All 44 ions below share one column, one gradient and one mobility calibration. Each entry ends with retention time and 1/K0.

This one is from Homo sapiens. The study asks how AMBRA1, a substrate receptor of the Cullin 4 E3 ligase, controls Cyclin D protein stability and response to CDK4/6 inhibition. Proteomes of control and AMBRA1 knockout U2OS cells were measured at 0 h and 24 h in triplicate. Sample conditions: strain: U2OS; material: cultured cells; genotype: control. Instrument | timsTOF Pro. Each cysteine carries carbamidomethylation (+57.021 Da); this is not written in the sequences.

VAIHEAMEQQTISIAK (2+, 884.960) RT 16.7 min; 1/K0 = 1.130
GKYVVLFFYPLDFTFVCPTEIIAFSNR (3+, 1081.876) RT 44.4 min; 1/K0 = 1.082
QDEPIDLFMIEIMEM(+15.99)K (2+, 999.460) RT 38.5 min; 1/K0 = 1.180
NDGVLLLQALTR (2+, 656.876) RT 28.8 min; 1/K0 = 0.970
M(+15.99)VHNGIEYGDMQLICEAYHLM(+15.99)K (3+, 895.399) RT 25.2 min; 1/K0 = 1.145
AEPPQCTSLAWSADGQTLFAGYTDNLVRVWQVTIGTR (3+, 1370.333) RT 41.4 min; 1/K0 = 1.239
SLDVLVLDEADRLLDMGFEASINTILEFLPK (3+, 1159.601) RT 47.3 min; 1/K0 = 1.172
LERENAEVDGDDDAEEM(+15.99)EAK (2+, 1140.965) RT 7.6 min; 1/K0 = 1.194
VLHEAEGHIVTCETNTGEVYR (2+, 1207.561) RT 13.2 min; 1/K0 = 1.272
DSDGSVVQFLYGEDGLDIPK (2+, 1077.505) RT 31.5 min; 1/K0 = 1.206
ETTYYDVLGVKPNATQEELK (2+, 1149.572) RT 21.3 min; 1/K0 = 1.265
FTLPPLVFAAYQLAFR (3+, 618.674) RT 45.8 min; 1/K0 = 0.955
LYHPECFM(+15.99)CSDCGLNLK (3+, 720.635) RT 18.7 min; 1/K0 = 0.917
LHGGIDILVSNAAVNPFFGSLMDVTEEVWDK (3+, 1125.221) RT 44.4 min; 1/K0 = 1.135
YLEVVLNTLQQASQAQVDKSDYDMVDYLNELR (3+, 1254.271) RT 37.6 min; 1/K0 = 1.185
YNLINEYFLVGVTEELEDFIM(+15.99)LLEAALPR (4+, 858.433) RT 47.4 min; 1/K0 = 1.075
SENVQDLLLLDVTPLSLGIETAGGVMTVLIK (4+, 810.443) RT 47.0 min; 1/K0 = 1.065
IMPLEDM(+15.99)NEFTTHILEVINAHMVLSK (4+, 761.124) RT 38.0 min; 1/K0 = 0.980
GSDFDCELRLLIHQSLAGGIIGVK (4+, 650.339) RT 36.3 min; 1/K0 = 0.882
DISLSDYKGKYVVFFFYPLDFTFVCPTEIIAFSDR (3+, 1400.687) RT 45.5 min; 1/K0 = 1.236
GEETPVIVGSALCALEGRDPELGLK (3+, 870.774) RT 32.0 min; 1/K0 = 1.001
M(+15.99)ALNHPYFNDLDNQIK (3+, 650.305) RT 19.0 min; 1/K0 = 0.908
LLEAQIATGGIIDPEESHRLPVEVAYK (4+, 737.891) RT 25.8 min; 1/K0 = 0.982
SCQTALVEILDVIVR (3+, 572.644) RT 40.6 min; 1/K0 = 0.869
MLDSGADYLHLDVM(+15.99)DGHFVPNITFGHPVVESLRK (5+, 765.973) RT 28.9 min; 1/K0 = 0.997
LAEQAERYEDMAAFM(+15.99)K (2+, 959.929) RT 17.8 min; 1/K0 = 1.176
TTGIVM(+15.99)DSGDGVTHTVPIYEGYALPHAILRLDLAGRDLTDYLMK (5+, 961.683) RT 36.0 min; 1/K0 = 1.156
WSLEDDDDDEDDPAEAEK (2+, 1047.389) RT 17.0 min; 1/K0 = 1.150
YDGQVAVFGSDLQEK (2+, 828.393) RT 19.6 min; 1/K0 = 1.068
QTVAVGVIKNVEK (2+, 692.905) RT 15.8 min; 1/K0 = 1.038
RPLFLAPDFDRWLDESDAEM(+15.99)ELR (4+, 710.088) RT 31.0 min; 1/K0 = 0.957
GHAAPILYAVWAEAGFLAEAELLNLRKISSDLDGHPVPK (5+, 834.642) RT 46.7 min; 1/K0 = 1.076
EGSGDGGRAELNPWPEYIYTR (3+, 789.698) RT 23.1 min; 1/K0 = 0.939
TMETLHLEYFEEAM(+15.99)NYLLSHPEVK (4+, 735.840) RT 31.7 min; 1/K0 = 0.961
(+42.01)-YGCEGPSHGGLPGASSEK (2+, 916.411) RT 9.9 min; 1/K0 = 1.157
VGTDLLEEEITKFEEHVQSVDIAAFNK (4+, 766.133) RT 37.3 min; 1/K0 = 1.001
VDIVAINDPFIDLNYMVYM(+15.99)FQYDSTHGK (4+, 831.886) RT 42.5 min; 1/K0 = 0.982
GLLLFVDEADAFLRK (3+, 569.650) RT 35.3 min; 1/K0 = 0.865
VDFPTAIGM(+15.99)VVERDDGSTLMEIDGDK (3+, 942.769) RT 30.2 min; 1/K0 = 1.025
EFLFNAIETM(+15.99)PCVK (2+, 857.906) RT 25.9 min; 1/K0 = 1.101
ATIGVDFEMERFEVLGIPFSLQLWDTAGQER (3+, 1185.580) RT 41.8 min; 1/K0 = 1.206
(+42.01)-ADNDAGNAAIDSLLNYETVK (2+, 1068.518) RT 25.0 min; 1/K0 = 1.230
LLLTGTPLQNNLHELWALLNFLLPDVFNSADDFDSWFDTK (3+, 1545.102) RT 47.2 min; 1/K0 = 1.259
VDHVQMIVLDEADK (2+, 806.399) RT 19.1 min; 1/K0 = 1.068